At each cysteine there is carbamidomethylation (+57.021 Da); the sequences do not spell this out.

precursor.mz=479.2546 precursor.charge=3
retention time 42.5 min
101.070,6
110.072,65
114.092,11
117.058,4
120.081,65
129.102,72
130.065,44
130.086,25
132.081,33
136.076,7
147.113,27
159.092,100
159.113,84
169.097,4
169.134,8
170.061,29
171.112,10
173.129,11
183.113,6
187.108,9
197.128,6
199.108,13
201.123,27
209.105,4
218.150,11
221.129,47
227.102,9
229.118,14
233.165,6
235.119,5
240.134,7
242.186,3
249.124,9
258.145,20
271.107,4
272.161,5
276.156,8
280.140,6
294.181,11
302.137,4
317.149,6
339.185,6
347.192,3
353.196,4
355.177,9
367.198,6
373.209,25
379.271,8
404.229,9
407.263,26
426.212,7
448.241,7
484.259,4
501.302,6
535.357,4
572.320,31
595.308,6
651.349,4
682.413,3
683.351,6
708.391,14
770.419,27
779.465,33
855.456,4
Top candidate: WTVAAHPTPAWAK [probable, 90%]
Modifications: none | Monoisotopic mass: 1434.7408 Da | Mass error: +0.8 ppm | Explained intensity: 39% | Measured neutral mass: 1434.742 Da | Stretches of unproven order: W1-H6, P7-T8, P9-A10
Interpreted peaks:
* 159.09 = Imm-W
* 129.10 = y1-H2O
* 110.07 = Imm-H
* 572.32 = y5
* 201.12 = y2-NH3
* 770.42 = y7
* 147.11 = y1
* 130.09 = y1-NH3
* 218.15 = y2
* 404.23 = y3
* 355.18 = int. PAW
* 426.21 = int. PAWA
* 367.20 = int. PTPA
* 280.14 = int. AAH
* 272.16 = int. TVA
Looks chimeric with: SVDIIKPPVIPEK, charge 3, m/z 478.96; its peaks: b2 187.11, y2 276.16, b3 302.14, y3 373.21, y6 682.41, y7 779.47

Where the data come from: Experimental condition: organism: Treponema pedis; material: cell pellet. The protein sample was treated with trypsin for digestion. Instrument = Q Exactive.